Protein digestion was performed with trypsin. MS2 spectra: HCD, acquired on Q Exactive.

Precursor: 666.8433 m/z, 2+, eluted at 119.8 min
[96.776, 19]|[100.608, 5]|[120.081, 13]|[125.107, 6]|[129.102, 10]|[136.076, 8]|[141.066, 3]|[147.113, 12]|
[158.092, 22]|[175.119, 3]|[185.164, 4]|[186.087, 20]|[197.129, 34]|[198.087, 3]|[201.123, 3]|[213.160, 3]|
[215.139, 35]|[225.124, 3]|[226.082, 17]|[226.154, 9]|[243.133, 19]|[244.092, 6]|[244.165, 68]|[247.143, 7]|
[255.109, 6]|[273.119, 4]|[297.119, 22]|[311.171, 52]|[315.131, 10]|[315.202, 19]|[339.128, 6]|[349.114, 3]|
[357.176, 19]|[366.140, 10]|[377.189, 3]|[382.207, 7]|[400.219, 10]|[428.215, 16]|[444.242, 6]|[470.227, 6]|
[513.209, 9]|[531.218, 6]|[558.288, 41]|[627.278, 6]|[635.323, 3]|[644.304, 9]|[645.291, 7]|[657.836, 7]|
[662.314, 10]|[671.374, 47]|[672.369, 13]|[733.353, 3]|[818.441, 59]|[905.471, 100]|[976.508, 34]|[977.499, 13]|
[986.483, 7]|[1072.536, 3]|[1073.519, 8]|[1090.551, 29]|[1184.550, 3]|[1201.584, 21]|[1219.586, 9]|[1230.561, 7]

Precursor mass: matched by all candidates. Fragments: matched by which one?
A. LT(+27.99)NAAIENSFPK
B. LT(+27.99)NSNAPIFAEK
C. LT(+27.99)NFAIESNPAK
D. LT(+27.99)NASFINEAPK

D
Counting the matched b and y ions gives 9 for A, 7 for B, 7 for C and 15 for D.

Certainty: fairly confident, 85%
Other contenders: (+27.99)-LTNASFINEAPK (doubtful, 5%)
Assignments (best match): 905.471 is y(8), 244.165 is y(2), 818.441 is y(7), 671.374 is y(6), 558.288 is y(5), 215.139 is a(2), 976.508 is y(9), 1090.551 is y(10), 158.092 is internal NA-CO, 297.119 is internal T(+27.99)NA-H2O, 1201.584 is y(11)-H2O, 186.087 is internal NA, 315.202 is y(3), 243.133 is b(2), 357.176 is b(3), 226.082 is internal T(+27.99)N-H2O, 428.215 is b(4), 120.081 is immonium F, 147.113 is y(1), 315.131 is internal T(+27.99)NA, 129.102 is y(1)-H2O, 400.219 is a(4), 662.314 is b(6), 644.304 is b(6)-H2O, 1219.586 is y(11), 226.154 is y(2)-H2O, 1073.519 is y(10)-NH3, 645.291 is b(6)-NH3, 657.836 is p-H2O^2, 444.242 is y(4), 255.109 is internal NAS-H2O, 244.092 is internal T(+27.99)N, 273.119 is internal NAS, 225.124 is b(2)-H2O, 1072.536 is y(10)-H2O